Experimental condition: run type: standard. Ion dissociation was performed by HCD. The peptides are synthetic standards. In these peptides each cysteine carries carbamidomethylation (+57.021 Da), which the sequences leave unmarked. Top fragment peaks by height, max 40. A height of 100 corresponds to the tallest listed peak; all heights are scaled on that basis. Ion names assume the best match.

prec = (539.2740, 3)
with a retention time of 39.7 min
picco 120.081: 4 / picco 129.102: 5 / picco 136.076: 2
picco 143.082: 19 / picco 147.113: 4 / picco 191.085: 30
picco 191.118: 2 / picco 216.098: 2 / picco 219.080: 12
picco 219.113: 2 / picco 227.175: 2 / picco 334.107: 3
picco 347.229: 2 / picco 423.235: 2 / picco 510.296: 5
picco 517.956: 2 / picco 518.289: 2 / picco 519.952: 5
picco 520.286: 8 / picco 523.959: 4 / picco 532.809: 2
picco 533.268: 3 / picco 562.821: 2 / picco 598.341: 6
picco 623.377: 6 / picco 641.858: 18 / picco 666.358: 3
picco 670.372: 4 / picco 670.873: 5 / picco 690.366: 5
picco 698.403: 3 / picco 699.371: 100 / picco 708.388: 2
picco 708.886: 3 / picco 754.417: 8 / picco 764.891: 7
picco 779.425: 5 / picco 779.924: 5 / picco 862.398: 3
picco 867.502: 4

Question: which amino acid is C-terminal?
K = lysine.

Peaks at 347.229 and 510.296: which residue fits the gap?
Taking the difference yields 163.067, in agreement with tyrosine (Y), residue mass 163.063.

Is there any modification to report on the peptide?
None to report.

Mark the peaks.
y1 +K = 147.113, y3 +SI = 347.229, y4 +Y = 510.296, y5 +I = 623.377, y6 +M = 754.417, y7 +I = 867.502, y9²⁺ +EK = 562.821, y10²⁺ +A = 598.341, y11²⁺ +S = 641.858, y12²⁺ +D = 699.371, y13²⁺ +M = 764.891, b2 +SM = 219.080, b3 +D = 334.107, b8 = 862.398, y1-H2O = 129.102, y12-H2O²⁺ = 690.366, a2 = 191.085, p-H2O³⁺ = 533.268, imm. Y = 136.076

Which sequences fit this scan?
SMDSAEKIMIYSIK
Assignment confidence: firm

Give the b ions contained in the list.
b2, b3 and b8.

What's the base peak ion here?
The peak at m/z 699.371 belongs to y12²⁺, i.e. the last 12 residues (DSAEKIMIYSIK), charge 2+.

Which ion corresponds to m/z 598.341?
The ion observed at m/z 598.341 is y10²⁺. It represents the last 10 residues (AEKIMIYSIK), charge 2+.

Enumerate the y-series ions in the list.
y1, y3, y4, y5, y6, y7, y9, y10, y11, y12 and y13.